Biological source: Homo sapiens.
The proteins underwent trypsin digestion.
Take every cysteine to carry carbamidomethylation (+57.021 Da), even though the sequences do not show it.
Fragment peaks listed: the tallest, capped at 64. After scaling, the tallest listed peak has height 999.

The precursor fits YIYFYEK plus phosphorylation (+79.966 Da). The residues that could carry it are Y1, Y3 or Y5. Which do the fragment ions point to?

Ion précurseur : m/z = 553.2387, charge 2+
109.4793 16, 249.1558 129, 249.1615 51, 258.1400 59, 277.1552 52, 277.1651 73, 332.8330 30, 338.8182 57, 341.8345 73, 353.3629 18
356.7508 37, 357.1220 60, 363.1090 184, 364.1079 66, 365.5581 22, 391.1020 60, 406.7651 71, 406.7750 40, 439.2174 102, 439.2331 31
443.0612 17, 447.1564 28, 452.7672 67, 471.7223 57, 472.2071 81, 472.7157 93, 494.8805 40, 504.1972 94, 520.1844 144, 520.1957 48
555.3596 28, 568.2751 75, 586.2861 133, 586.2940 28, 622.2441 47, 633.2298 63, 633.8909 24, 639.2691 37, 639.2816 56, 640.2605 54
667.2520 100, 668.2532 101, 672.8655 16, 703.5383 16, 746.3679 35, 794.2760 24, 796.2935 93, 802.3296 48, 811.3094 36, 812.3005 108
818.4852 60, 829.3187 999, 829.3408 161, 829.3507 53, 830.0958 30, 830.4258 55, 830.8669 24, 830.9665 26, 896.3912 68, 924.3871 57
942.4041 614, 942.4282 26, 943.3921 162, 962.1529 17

The signal assigned to b2 at 277.1552, y5 at 829.3187 and y6 at 942.4041 is compatible with Y3 and not with Y1. The ions y3 at 439.2174, b3 at 520.1844 and y4 at 586.2861 fit Y3 and not Y5. Site = Y3; peptide = YIY[Phospho]FYEK.

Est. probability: 98%
Peak annotations: y3 439.2174 | y4 586.2861 | y5 829.3187 | y6 942.4041 | b2 277.1552 | b3 520.1844 | b4 667.2520 | y4-18 568.2751 | y5-18 811.3094 | y6-18 924.3871 | b5-18 812.3005 | a2 249.1615 | int. IY[Phospho] 357.1220